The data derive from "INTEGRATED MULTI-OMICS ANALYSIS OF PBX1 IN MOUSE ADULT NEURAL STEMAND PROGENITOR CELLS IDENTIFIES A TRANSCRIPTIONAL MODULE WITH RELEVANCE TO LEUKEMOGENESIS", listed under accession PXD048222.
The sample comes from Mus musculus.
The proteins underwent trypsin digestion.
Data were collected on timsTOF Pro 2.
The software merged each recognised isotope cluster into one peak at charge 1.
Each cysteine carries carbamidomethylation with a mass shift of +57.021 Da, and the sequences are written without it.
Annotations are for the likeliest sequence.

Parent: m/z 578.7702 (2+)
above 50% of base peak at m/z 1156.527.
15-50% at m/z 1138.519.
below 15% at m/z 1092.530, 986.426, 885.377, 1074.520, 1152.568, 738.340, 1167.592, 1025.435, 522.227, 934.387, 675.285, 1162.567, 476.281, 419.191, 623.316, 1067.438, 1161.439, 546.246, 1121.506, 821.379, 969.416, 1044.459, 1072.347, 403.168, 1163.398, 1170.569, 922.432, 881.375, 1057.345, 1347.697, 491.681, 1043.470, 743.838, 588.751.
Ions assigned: 476.281: y4 | 623.316: y5 +M[Oxidation] | 738.340: y6 +D | 885.377: y7 +M[Oxidation] | 986.426: y8 +T | 522.227: y9^2 +G | 419.191: b4 | 881.375: b8 | 821.379: y7-CH4SO | 922.432: y8-CH4SO | 1025.435: y9-H2O | 1156.527: parent
Putative peptide: LGTM[Oxidation]DM[Oxidation]SITR 99%
Chemical formula: C45H81N13O18S2; Calculated mass: 1155.5264 Da; Precursor error: -0.5 ppm; Share of listed intensity explained: 60%; Cleavages seen: 7 of 9; Protein: Anaphase-promoting complex subunit 1 (Anapc1, P53995); Protein positions: 1217-1226; Precursor neutral mass: 1155.526 Da; Order taken from the database: S7-I8, T9-R10